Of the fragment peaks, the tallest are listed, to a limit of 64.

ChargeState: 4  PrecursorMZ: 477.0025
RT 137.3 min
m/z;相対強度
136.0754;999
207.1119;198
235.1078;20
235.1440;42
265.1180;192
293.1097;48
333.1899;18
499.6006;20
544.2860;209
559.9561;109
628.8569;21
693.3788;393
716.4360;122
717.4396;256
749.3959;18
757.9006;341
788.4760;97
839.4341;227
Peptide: AGVYEELDRSKLPNWK
Chance of being right: 90%
Modified residues: none
Error: +0.9 ppm
Intensity explained: 77%
Source protein: Spermidine/putrescine ABC transporter-periplasmic subunit (spuD, Q88CJ9)
Residues: 91-106
Organism: Pseudomonas putida
Neutral mass: 1903.981 Da
Stretches of unproven order: A1-V3, L7-L12, P13-N14, W15-K16
Peaks accounted for: immonium Y (136.0754), y11^2 (693.3788), y12^2 (757.9006), y13^2 (839.4341), y4 (544.2860), internal-YE-CO (265.1180), y13^3 (559.9561), internal-YE (293.1097), y10^2 (628.8569), y2 (333.1899)

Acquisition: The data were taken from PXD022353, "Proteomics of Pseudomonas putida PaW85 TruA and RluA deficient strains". The origin of the sample is Pseudomonas putida KT2440. Experimental condition: strain: PaW85 (KT2440 isogenic); material: whole cells; genotype: wild type; medium: M9 glucose + casamino acids; time: mid-log phase. Digested with trypsin. MS instrument: LTQ Orbitrap XL.